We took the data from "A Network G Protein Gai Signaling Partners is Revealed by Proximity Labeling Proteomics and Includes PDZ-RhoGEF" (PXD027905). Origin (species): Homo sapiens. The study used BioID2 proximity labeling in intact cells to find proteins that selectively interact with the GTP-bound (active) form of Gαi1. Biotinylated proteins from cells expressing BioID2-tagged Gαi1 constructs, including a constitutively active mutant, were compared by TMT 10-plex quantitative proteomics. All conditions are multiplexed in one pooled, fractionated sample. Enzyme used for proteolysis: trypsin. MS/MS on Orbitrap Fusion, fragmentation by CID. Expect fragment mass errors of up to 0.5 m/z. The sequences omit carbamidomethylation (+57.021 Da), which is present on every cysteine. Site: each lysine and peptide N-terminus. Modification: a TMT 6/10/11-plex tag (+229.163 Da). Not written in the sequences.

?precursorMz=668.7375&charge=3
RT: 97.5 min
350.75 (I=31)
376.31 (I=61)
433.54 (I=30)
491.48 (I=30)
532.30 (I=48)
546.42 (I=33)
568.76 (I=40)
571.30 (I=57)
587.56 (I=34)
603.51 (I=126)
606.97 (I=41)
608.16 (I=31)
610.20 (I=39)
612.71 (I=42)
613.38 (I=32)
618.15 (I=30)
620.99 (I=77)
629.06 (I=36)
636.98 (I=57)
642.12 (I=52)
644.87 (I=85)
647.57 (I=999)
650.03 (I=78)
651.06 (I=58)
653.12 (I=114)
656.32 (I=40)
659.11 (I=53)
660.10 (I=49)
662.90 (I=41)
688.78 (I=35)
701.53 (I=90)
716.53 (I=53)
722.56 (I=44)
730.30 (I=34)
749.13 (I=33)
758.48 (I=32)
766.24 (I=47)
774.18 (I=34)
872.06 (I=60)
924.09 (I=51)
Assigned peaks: {"376.31": "y1+", "546.42": "y3+", "587.56": "b1+", "603.51": "y4+", "644.87": "b7++", "653.12": "y10++", "701.53": "b8++", "716.53": "y5+", "758.48": "b10++"}
Best hit: KLPPSCM(ox)IGGIK
How sure: almost certain, 99%
Other contenders: nothing close
Modifications: oxidation on M7
Bonds covered: 7 of 11
From protein: Inactive tyrosine-protein kinase PEAK1 (PEAK1, Q9H792)
Organism: Homo sapiens
Precursor neutral mass: 2003.191 Da
Order not fixed by the main ion series: P3-M7